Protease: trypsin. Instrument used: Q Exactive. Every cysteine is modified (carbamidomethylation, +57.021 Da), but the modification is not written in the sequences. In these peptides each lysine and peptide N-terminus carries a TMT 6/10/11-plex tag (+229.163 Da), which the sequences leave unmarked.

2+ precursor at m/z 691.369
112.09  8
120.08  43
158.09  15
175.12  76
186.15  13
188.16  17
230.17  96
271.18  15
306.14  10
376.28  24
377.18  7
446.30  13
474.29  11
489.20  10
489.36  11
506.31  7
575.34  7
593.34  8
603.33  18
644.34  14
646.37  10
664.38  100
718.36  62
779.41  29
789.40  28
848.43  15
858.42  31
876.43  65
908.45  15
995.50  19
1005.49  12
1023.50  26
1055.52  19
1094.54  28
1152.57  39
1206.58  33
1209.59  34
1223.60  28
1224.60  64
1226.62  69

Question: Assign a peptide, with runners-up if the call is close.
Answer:
- PFEDASFALR (99%)

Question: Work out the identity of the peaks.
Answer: 112.09 imm(R-NH3), 120.08 imm(F), 158.09 y_1-NH3, 175.12 y_1, 230.17 tag ion, 271.18 y_2-NH3, 306.14 int. ASF, 377.18 int. ASFA, 446.30 a_2, 474.29 b_2, 506.31 y_4, 575.34 a_3, 593.34 y_5, 603.33 b_3, 646.37 y_6-H2O, 664.38 y_6, 718.36 b_4, 779.41 y_7, 789.40 b_5, 848.43 a_6, 858.42 b_6-H2O, 876.43 b_6, 908.45 y_8, 995.50 a_7, 1005.49 b_7-H2O, 1023.50 b_7, 1055.52 y_9, 1094.54 b_8

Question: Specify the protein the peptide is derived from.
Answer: Peptidyl-prolyl cis-trans isomerase NIMA-interacting 1 (PIN1, Q13526), residues 133 to 142.

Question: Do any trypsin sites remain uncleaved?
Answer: None were missed.